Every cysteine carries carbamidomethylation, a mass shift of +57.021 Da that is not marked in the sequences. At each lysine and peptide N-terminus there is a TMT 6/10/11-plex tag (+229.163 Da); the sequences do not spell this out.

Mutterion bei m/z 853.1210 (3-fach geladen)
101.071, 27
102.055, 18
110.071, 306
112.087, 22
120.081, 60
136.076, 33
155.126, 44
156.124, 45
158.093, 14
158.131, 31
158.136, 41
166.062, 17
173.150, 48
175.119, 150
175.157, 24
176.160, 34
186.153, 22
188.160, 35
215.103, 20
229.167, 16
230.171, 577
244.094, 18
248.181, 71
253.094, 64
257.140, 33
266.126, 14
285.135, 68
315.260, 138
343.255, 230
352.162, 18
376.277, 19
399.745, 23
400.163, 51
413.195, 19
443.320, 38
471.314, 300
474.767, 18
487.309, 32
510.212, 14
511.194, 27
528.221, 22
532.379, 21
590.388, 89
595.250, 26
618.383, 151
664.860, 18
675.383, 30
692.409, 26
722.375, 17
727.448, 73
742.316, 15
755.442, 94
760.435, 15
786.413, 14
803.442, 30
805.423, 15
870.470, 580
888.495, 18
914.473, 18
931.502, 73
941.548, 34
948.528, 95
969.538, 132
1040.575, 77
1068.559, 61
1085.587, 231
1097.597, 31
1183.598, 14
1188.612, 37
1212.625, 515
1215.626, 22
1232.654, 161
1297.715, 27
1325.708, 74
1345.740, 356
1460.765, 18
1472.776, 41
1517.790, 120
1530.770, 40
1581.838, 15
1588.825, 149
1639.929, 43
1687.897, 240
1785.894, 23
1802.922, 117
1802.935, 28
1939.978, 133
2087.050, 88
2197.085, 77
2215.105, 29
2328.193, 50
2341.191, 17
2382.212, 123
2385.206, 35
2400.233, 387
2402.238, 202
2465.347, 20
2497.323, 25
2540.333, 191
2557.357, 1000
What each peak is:
mz,ion
175.12,y1 +R
532.38,y2 +K
692.41,y3 +C
948.53,y5 +QQ
474.77,y5++
1085.59,y6 +H
1232.65,y7 +F
1345.74,y8 +I
1460.77,y9 +D
1517.79,y10 +G
1588.83,y11 +A
1687.90,y12 +V
1802.92,y13 +D
1939.98,y14 +H
2087.05,y15 +F
2215.11,y16 +Q
343.26,b1 +L
471.31,b2 +Q
618.38,b3 +F
755.44,b4 +H
870.47,b5 +D
969.54,b6 +V
1040.58,b7 +A
1097.60,b8 +G
1212.63,b9 +D
1325.71,b10 +I
1472.78,b11 +F
805.42,b12++ +H
158.09,y1-NH3
675.38,y3-NH3
803.44,y4-NH3
931.50,y5-NH3
1068.56,y6-NH3
1215.63,y7-NH3
664.86,y8-NH3++
722.38,y9-NH3++
1785.89,y13-NH3
2197.09,y16-H2O
315.26,a1
443.32,a2
590.39,a3
727.45,a4
941.55,a6
1297.72,a10
2557.36,p
215.10,int(DV)
244.09,int(AGD)
253.09,int(HD)
257.14,int(FH-CO)
266.13,int(HQ)
285.14,int(FH)
352.16,int(HDV)
400.16,int(FHD)
413.20,int(QFH)
528.22,int(QFHD)
101.07,Imm-Q
110.07,Imm-H
112.09,Imm-R-NH3
120.08,Imm-F
230.17,cleaved tag
Proposed peptide: LQFHDVAGDIFHQQCKR
ID confidence: 0.99
Alternative assignments: none close
PTMs: only the fixed ones | Elemental formula: C108[13C]8H179N31[15N]2O30S | Calculated monoisotopic mass: 2556.3425 Da | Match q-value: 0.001 | Protein's organism: Homo sapiens | Observed mass: 2556.341 Da | Order not fixed by the main ion series: none

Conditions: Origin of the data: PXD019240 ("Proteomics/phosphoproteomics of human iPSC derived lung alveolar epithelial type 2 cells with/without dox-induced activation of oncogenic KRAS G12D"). The sample under study is from Homo sapiens. Experimental condition: strain: iPSC line with NKX2-1 GFP and SFTPC tdTomato reporters; material: iPSC-derived alveolar epithelial type 2 cells; genotype: doxycycline-inducible KRAS G12D in AAVS1; extract: whole proteome; tmt mix: doxycycline vs vehicle. Digested with trypsin. Instrument of acquisition: Q Exactive HF-X. The software merged each recognised isotope cluster into one peak at charge 1.